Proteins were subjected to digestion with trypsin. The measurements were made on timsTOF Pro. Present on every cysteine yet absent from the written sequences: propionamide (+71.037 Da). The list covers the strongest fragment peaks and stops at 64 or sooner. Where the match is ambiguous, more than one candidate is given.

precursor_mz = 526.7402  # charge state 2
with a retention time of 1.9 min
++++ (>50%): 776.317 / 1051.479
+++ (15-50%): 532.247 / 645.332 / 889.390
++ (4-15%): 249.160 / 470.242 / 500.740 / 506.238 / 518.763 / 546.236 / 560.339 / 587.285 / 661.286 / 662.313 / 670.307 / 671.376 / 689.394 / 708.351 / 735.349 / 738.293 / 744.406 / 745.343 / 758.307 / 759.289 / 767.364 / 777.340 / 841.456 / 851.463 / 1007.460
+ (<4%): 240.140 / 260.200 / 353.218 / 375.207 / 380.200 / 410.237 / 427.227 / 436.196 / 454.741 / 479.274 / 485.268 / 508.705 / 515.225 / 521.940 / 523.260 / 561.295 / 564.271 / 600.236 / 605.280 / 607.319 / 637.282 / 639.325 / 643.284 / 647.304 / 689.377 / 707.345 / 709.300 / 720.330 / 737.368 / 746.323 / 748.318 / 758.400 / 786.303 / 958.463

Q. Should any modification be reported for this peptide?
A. No reportable modification.

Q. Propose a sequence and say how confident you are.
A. YIDENQDR
Confidence: 99%
Not ruled out: -

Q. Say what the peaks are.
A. 249.160 a2, 436.196 y7-H2O++, 515.225 y4-NH3, 532.247 y4, 643.284 y5-H2O, 661.286 y5, 758.307 y6-H2O, 759.289 y6-NH3, 776.317 y6, 889.390 y7

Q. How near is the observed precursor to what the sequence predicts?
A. Calculation gives m/z 526.7358, hence an error of +8.3 ppm.

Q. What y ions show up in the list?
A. y4, y5, y6 and y7.

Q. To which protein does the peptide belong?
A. Cytosolic non-specific dipeptidase (CNDP2, Q96KP4), residues 10 to 17.